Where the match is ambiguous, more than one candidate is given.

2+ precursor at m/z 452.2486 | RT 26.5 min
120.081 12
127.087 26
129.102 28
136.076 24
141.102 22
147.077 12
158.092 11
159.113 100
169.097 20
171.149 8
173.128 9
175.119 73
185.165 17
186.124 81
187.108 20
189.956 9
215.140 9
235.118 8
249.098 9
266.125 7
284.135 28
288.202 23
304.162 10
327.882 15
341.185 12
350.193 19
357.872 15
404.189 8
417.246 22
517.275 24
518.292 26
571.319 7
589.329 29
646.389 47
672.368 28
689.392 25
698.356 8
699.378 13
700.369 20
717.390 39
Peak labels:
y1: 175.12
y2: 304.16
y3: 417.25
y4: 518.29
y5: 589.33
y6: 717.39
b2: 187.11
y1-NH3: 158.09
y5-H2O: 571.32
y6-H2O: 699.38
y6-NH3: 700.37
y6-H2O^2+: 350.19
b2-H2O: 169.10
a2: 159.11
internal TL: 215.14
Best candidate: SVQATLER
Match probability: 0.99
Share of listed intensity explained: 45%; Observed mass: 902.483 Da; Order taken from the database: S1-V2

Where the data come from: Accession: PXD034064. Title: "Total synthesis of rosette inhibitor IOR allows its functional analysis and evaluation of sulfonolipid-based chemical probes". Proteins were digested with trypsin.